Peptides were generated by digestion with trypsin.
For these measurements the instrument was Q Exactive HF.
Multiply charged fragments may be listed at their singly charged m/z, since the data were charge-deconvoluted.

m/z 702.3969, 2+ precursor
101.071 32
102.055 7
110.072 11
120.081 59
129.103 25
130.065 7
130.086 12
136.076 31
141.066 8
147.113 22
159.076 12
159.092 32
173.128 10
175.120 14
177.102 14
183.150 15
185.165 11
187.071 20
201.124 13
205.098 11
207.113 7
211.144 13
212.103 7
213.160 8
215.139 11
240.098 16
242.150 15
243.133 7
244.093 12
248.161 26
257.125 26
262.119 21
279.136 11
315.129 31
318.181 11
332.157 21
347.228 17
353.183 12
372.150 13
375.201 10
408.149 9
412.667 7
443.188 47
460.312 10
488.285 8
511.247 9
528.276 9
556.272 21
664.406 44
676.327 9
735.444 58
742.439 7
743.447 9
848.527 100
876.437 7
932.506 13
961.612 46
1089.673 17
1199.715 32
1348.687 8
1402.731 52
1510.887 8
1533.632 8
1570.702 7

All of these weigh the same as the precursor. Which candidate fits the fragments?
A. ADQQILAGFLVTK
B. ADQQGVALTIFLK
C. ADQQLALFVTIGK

A - ADQQILAGFLVTK.

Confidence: confident
Fragment ions: y8 at 848.527, immonium F at 120.081, y7 at 735.444, b4 at 443.188, y9 at 961.612, y6 at 664.406, immonium Q at 101.071, y11-H2O at 1199.715, b3 at 315.129, y2 at 248.161, int. QQ at 257.125, y1-H2O at 129.103, y1 at 147.113, b5 at 556.272, b2 at 187.071, y3 at 347.228, y10 at 1089.673, int. QI at 242.150, int. GF-CO at 177.102, int. DQQ at 372.150, int. VT at 201.124, int. DQ at 244.093, a2 at 159.076, y1-NH3 at 130.086, int. LV-CO at 185.165, int. GFL at 318.181, int. GF at 205.098, y4 at 460.312, int. VT-CO at 173.128, a5 at 528.276, int. LV at 213.160